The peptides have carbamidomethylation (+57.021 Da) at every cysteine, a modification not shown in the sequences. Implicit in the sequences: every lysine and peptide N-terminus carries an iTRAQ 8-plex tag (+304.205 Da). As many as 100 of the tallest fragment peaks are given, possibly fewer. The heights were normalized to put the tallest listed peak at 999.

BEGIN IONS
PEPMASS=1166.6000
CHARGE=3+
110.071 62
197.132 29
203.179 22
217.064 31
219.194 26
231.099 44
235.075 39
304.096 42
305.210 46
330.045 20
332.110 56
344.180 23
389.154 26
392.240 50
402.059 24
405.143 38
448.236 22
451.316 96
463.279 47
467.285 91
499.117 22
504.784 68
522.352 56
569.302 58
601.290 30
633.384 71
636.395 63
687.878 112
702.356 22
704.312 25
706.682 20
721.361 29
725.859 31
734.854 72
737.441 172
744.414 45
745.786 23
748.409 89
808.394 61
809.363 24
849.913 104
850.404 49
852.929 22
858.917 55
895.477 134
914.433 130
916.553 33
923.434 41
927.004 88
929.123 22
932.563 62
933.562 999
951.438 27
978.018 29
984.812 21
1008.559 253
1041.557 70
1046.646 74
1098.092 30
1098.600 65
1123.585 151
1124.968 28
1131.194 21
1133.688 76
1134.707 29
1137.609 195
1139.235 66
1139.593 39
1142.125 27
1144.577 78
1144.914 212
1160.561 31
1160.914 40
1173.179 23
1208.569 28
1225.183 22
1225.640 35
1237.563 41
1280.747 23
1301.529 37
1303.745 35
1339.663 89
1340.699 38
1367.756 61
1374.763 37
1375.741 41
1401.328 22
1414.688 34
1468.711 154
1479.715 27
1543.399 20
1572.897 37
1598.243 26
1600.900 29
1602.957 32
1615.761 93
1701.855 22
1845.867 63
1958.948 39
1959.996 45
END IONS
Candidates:
1) SAGIDFIESDEFTELATSM(ox)SIPVTNAK [99%]
PTMs: oxidation on M19
Molecular formula: C139[13C]14H245N35[15N]2O53S
Bonds covered: 20 of 26
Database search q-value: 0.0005
From protein: 2-hydroxyacid dehydrogenase (PHATRDRAFT_48946, B7G8Z0)
Position in protein: 163-189
Protein's organism: Phaeodactylum tricornutum
Precursor neutral mass: 3496.778 Da
Order not shown by the fragments: G3-I4, S9-D10, T13-E14, A16-T17, S18-M19, P22-V23
Fragment assignments: 217.064 int SM(ox)-H2O, 235.075 int SM(ox), 305.210 cleaved tag, 332.110 int ESD, 344.180 int TEL, 392.240 b1+, 451.316 y1+, 463.279 b2+, 467.285 y6++, 522.352 y2+, 633.384 b4+, 636.395 y3+, 737.441 y4+, 748.409 b5+, 895.477 b6+, 933.562 y6+, 1008.559 b7+, 1046.646 y7+, 1133.688 y8+, 1137.609 b8+, 1160.914 parent-NH3+++, 1303.745 y10-CH4SO+, 1339.663 b10+, 1367.756 y10+, 1468.711 b11+, 1615.761 b12+, 1845.867 b14+, 1958.948 b15+

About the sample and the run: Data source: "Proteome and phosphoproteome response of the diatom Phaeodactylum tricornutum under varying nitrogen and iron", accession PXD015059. Sample from Phaeodactylum tricornutum. Conditions of this sample: material: cells. enzyme=trypsin. Data acquired on LTQ Orbitrap Velos.